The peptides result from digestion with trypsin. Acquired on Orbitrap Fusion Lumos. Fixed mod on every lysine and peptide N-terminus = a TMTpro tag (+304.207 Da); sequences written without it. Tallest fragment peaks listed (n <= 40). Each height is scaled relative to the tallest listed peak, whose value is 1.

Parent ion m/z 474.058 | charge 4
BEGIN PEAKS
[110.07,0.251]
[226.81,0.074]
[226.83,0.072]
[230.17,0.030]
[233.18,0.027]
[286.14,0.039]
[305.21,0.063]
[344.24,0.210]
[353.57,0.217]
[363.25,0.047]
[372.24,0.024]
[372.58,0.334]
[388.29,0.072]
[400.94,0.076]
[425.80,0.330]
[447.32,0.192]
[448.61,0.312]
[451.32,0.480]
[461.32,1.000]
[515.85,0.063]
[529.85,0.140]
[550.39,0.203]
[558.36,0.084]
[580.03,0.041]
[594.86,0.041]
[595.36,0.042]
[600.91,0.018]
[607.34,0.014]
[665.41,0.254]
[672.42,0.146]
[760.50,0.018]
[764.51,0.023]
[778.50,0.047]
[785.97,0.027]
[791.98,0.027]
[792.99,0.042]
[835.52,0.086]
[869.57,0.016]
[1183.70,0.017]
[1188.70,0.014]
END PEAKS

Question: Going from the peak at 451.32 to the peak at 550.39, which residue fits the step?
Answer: A residue mass of 99.07, that of valine (V), matches the observed gap of 99.07.

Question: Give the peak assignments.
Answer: imm H = 110.07, internal GLD = 286.14, whole tag = 305.21, b4^3 = 353.57, b5^3 = 372.58, b2^2 = 425.80, b7^3 = 448.61, y1 = 451.32, b3^2 = 461.32, b4^2 = 529.85, y2 = 550.39, b5^2 = 558.36, y3 = 665.41, b7^2 = 672.42, y4 = 778.50, y5 = 835.52

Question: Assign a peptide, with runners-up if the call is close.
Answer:
- LKAHGLDVK	99%

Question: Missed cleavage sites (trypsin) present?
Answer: 1, C-terminal to K2.

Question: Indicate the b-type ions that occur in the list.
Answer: b2, b3, b4, b5 and b7.

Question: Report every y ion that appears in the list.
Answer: y1, y2, y3, y4 and y5.

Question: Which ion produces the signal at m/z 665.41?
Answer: That's y3 at m/z 665.41, in other words the last 3 residues (DVK), charge 1+.